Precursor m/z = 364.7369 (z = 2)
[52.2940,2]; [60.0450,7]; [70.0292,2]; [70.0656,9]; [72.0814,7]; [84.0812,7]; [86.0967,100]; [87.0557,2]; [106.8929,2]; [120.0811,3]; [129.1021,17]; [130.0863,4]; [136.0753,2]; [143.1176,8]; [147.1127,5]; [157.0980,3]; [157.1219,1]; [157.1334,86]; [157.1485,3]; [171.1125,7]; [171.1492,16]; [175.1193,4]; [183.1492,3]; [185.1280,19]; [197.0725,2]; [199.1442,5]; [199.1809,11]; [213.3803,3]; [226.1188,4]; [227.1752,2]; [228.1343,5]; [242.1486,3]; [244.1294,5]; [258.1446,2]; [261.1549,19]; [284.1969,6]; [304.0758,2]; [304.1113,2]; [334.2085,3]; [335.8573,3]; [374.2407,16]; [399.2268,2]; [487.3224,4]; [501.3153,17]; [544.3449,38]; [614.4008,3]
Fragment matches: 147.1127 y1 | 261.1549 y2 | 374.2407 y3 | 487.3224 y4 | 544.3449 y5 | 185.1280 b2 | 242.1486 b3 | 129.1021 y1-18 | 130.0863 y1-17 | 244.1294 y2-17 | 157.1334 a2 | 143.1176 int. LG-28 | 171.1125 int. LG | 199.1809 int. IL-28 | 227.1752 int. IL | 228.1343 int. LN | 284.1969 int. LGI | 84.0812 imm. K-17 | 86.0967 imm. L/I | 87.0557 imm. N
Interpretation: ALGILNK
ID confidence: 95%
Elemental formula: C33H61N9O9
Precursor mass error: +0.0 ppm
Intensity explained: 76%
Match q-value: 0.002
Neutral mass: 727.459 Da

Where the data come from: Organism: Maribacter sp. MAR_2009_72. Sample details: strain: MAR_2009_72 (DSM 29384); material: cells; medium: HaHa_100V with 0.3 g/L casamino acids; treatment: galactose; dose: 2 g/L; time: harvest at OD600 0.25. Proteolysis: trypsin. Fragmentation was carried out by HCD, with Q Exactive HF as the instrument.